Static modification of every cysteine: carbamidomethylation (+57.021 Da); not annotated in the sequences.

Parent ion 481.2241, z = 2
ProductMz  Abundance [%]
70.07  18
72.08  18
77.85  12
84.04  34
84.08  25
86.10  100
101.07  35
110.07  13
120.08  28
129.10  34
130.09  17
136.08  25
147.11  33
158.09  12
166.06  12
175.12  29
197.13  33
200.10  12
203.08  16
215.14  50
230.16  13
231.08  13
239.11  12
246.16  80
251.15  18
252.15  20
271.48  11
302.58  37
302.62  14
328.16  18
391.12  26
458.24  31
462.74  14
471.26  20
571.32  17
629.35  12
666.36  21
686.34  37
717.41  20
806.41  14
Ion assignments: 86.10 [immonium L/I], 246.16 [y2], 686.34 [y6], 101.07 [immonium Q], 84.04 [immonium Q-NH3], 458.24 [y4], 175.12 [y1], 391.12 [b3], 70.07 [immonium P], 571.32 [y5], 158.09 [y1-NH3]
Peptide: M(+15.99)QDIPDAR
ID confidence: 0.99
Alternatives: none found
PTMs: oxidation on M1
Monoisotopic mass: 960.4335 Da
Precursor mass error: +0.2 ppm
Protein: Carrier domain-containing protein (ASPBRDRAFT_145702, A0A1L9UYG6)
Protein positions: 785-792
Species: Aspergillus brasiliensis
Residues the ladder does not order: M1-Q2, P5-D6

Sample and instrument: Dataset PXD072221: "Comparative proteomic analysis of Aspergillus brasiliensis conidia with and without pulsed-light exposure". This sample is of Aspergillus brasiliensis CBS 101740 origin. Experimental condition: strain: CBS 101740; material: conidia; treatment: untreated control; dose: 0 J/cm2. Protein cleavage by trypsin. The instrument was Q Exactive HF.